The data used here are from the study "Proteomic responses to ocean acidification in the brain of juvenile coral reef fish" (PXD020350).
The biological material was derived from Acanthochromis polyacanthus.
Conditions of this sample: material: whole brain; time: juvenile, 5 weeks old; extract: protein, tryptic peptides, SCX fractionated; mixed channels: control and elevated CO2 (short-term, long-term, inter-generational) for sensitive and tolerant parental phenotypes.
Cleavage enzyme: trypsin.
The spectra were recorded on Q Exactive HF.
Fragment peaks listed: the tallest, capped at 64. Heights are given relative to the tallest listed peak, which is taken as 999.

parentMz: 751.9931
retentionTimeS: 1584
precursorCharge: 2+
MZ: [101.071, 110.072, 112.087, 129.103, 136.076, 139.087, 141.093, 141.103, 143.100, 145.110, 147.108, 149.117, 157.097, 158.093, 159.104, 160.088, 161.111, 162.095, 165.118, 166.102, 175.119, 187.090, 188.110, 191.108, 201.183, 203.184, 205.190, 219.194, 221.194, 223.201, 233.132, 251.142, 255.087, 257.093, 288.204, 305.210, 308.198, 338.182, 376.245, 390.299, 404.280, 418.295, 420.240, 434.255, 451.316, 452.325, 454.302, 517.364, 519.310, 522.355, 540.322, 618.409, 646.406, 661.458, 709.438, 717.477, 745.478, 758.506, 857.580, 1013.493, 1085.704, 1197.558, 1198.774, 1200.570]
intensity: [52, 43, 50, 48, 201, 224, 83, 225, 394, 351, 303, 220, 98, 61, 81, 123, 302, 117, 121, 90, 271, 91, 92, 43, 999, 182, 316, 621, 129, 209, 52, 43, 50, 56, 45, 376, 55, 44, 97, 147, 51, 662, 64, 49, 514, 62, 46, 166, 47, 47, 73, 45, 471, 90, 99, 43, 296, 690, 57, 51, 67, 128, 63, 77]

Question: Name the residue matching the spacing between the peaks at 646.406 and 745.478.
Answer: Spacing 99.072 -> valine (V), residue mass 99.068.

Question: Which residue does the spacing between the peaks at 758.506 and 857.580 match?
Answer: Gap: 99.074 | Match: valine (V) | Residue mass: 99.068

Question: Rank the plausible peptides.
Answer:
1. (+304.21)-IVEVPPIK(+304.21) [99%]

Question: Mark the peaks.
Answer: 305.210 = whole tag | 308.198 = internal PPI | 390.299 = a1 | 418.295 = b1 | 451.316 = y1 | 517.364 = b2 | 618.409 = a3 | 646.406 = b3 | 661.458 = y3 | 717.477 = a4 | 745.478 = b4 | 758.506 = y4 | 857.580 = y5 | 1085.704 = y7

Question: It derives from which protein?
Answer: palmitoyl-CoA hydrolase (A0A3Q1FG19), residues 137 to 144 (not unique: other genes encoding it, 1).

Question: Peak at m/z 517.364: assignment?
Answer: Peak m/z 517.364 -> b2: the first 2 residues (IV), charge 1+.

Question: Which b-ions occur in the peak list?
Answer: b1, b2, b3 and b4.